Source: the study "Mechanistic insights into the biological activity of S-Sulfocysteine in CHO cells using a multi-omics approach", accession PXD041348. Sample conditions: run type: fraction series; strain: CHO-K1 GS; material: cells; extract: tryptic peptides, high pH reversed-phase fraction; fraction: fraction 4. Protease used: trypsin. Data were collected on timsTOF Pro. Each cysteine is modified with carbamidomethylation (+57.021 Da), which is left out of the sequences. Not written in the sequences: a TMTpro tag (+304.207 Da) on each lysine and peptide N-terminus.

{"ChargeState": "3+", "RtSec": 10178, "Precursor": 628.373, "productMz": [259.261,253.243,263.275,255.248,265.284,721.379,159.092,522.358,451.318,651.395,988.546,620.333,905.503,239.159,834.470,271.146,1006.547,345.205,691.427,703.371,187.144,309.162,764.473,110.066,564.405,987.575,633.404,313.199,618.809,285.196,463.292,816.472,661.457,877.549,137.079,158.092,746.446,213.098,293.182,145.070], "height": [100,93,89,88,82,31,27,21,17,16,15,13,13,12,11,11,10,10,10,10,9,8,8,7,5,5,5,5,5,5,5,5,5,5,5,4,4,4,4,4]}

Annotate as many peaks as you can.
159.092 imm(W); 451.318 y1; 463.292 a1; 522.358 y2; 620.333 b2; 651.395 y3; 703.371 b3-H2O; 721.379 b3; 764.473 y4; 834.470 b4; 905.503 b5; 988.546 b6-H2O; 1006.547 b6

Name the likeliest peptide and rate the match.
WETIATILEAK (prob. 0.99)

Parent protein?
Chromosome-associated kinesin KIF4 (I79_017214, G3I1F9), residues 858 to 868 (shared; other genes: 2).

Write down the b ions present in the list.
b2, b3, b4, b5 and b6.

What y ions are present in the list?
y1, y2, y3 and y4.